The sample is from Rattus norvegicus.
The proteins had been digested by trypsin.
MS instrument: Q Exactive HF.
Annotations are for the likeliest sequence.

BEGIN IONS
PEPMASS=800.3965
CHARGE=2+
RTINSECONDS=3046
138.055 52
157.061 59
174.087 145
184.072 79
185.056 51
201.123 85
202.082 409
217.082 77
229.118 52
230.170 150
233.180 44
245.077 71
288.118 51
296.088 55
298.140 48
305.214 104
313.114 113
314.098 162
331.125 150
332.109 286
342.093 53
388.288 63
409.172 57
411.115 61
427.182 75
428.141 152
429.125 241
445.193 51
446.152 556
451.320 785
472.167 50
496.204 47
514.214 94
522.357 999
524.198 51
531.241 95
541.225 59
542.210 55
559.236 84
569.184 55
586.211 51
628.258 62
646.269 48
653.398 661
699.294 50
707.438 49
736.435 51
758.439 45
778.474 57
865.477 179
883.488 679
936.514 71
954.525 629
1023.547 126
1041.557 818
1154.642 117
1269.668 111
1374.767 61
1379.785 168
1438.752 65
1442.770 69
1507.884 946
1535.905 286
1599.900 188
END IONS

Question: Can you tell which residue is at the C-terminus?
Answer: Residue: lysine (K).

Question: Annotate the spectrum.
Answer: 451.32 [y1 +K[TMTpro]]; 522.36 [y2 +A]; 653.40 [y3 +M]; 883.49 [y5 +ET]; 954.53 [y6 +A]; 1041.56 [y7 +S]; 1154.64 [y8 +L]; 1269.67 [y9 +D]; 202.08 [b2 +NS]; 331.13 [b3 +E]; 446.15 [b4 +D]; 559.24 [b5 +L]; 646.27 [b6 +S]; 736.44 [y4-H2O]; 865.48 [y5-H2O]; 936.51 [y6-H2O]; 1023.55 [y7-H2O]; 184.07 [b2-H2O]; 185.06 [b2-NH3]; 313.11 [b3-H2O]; 314.10 [b3-NH3]; 428.14 [b4-H2O]; 429.13 [b4-NH3]; 541.23 [b5-H2O]; 542.21 [b5-NH3]; 628.26 [b6-H2O]; 699.29 [b7-H2O]; 174.09 [a2]; 531.24 [a5]; 201.12 [int LS]; 217.08 [int SE]; 229.12 [int DL]; 245.08 [int ED]; 288.12 [int SAE]; 332.11 [int SED]; 445.19 [int SEDL]; 305.21 [cleaved tag]

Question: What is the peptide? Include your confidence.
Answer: NSEDLSAETMAK[TMTpro] (almost certain)

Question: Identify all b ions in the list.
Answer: b2, b3, b4, b5 and b6.

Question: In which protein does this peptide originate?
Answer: Protein phosphatase methylesterase 1 (Ppme1, Q4FZT2), residues 122 to 133.

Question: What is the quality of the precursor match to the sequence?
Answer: Error +0.1 ppm vs. calculated m/z 800.3964.

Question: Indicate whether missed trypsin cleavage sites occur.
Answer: None were missed.